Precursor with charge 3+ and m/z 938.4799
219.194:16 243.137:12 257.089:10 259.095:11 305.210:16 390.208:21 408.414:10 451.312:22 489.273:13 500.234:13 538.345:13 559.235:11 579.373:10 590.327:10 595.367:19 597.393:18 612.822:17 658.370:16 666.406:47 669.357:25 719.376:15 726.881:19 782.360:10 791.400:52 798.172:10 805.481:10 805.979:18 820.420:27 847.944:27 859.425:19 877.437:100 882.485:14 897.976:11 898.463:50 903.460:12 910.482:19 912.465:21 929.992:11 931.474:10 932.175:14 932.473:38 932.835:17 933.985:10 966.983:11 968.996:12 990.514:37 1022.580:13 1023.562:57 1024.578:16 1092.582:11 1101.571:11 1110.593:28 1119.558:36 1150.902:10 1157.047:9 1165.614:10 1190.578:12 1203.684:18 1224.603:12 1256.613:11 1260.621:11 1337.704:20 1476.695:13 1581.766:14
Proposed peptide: [iTRAQ8plex]-TVFEEISGGLDELELGTQ[Deamidated]TVQSR - 0.98
PTMs: an iTRAQ 8-plex tag on the N-terminus and deamidation on Q18 | Formula: C114[13C]7H197N30[15N]O45 | Precursor mass error: -3.8 ppm | Matched intensity: 42% | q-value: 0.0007 | Taxon: Phaeodactylum tricornutum | Residues the ladder does not order: T1-E5, G8-L10, D11-E12, Q21-R23
Explained peaks: cleaved tag at 305.210 | y3 at 390.208 | y4 at 489.273 | y5 at 590.327 | y6 at 719.376 | y7 at 820.420 | y8-H2O at 859.425 | y8 at 877.437 | a5 at 882.485 | b5 at 910.482 | p-H2O³⁺ at 932.473 | y9 at 990.514 | b6 at 1023.562 | b7-H2O at 1092.582 | y10-H2O at 1101.571 | b7 at 1110.593 | y10 at 1119.558 | b10 at 1337.704 | y13 at 1476.695 | b12 at 1581.766

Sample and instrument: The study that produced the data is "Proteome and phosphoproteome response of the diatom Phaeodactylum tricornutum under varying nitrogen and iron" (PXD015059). Source organism: Phaeodactylum tricornutum. Experimental condition: material: cells. Digestion protease: trypsin. Run on LTQ Orbitrap Velos.